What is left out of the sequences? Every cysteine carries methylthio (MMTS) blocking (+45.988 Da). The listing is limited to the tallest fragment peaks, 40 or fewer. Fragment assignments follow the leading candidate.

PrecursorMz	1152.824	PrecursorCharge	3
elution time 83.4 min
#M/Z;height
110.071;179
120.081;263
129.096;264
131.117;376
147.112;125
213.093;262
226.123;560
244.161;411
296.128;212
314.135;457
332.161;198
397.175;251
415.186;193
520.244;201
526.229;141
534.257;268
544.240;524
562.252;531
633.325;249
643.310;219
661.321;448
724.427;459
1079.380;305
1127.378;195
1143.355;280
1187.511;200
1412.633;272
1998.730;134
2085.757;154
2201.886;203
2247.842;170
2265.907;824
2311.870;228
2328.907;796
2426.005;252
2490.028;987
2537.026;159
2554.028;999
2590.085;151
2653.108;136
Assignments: {"y2": 244.16, "immonium F": 120.08, "y19-H2O": 2311.87, "y4": 520.24, "y9": 1127.38, "immonium H": 110.07, "y17": 2085.76, "y16": 1998.73, "y1": 147.11}
Shortlist:
* IQPDTTFVPQPFSPDM(+15.99)FHLDPDMCDM(+15.99)EPK (very low, 25%)
* IQPDTTFVPQPFSPDMFHLDPDM(+15.99)CDM(+15.99)EPK (very low, 5%)
* none of these (moderate, 70%)
The site of the modification is ambiguous.

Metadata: Source organism: Acipenser baerii. Sample conditions: material: seminal plasma; treatment: LH-RH injection. Proteolysis was carried out with trypsin. Note that the instrument was Orbitrap Exploris 480.